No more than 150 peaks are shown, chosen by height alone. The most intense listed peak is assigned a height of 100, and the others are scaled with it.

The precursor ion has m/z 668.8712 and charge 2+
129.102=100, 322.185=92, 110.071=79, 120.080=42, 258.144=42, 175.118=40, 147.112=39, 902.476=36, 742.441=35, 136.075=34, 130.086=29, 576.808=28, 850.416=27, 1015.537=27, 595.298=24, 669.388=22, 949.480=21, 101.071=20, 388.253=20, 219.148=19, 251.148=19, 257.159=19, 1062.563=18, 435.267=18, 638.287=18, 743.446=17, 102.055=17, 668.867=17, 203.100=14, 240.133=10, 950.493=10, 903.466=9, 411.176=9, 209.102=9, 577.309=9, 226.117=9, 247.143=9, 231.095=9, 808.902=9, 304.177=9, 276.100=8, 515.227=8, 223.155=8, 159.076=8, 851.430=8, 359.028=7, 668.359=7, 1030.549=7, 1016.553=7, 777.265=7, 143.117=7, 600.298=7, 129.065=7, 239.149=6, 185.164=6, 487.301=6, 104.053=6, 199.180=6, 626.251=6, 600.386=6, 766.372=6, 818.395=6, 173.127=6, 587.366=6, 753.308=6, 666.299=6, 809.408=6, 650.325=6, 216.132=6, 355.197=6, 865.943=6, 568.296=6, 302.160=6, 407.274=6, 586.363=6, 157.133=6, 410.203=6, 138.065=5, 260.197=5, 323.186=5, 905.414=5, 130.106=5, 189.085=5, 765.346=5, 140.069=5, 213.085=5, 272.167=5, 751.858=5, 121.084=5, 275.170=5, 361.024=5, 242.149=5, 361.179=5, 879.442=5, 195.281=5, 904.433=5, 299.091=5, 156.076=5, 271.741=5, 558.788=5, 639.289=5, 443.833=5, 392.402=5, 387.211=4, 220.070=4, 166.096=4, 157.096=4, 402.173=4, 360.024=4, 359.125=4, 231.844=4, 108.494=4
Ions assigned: Q immonium (101.07); H immonium (110.07); y1-18 (129.10); y1-17 (130.09); y1-18 iso1 (130.11); y1 (147.11); a2 (157.13); internal SA (159.08); internal AH (209.10); internal HL-28 (223.16); internal LQ (242.15); internal HL (251.15); y2-18 (257.16); y2-17 (258.14); y2 (275.17); b3-18 (304.18); b3 (322.19); b3 iso1 (323.19); internal PSAV (355.20); y3 (388.25); a4 (407.27); internal HLC[Carbamidomethyl] (411.18); b4 (435.27); y10-17^2+ (568.30); y10^2+ (576.81); y10^2+ iso1 (577.31); b5 (595.30); parent^2+ (668.87); y7 (742.44); y7 iso1 (743.45); b8 (850.42); y8 (902.48); b9 (949.48); b10 (1062.56)
Putative peptide: LAHLC[Carbamidomethyl]PSAVLQK (confidence 0.99)
PTMs: carbamidomethylation on C5; Chemical formula: C59H101N17O16S; Theoretical neutral mass: 1335.7333 Da; Error: -4.1 ppm; Intensity explained: 55%; Protein match: CAND1 (MEDL_44298, A0A8S3TDR3); Measured neutral mass: 1335.728 Da; Residues whose order the peaks leave open: L1-A2, P6-A8

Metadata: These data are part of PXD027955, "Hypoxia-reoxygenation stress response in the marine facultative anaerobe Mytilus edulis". The sample was sourced from Mytilus edulis. Experimental condition: material: digestive gland mitochondria; extract: phosphoprotein enrichment; treatment: hypoxia-reoxygenation (10 min anoxia, 15 min reoxygenation). Peptides were produced with trypsin as the protease. The instrument was Q Exactive.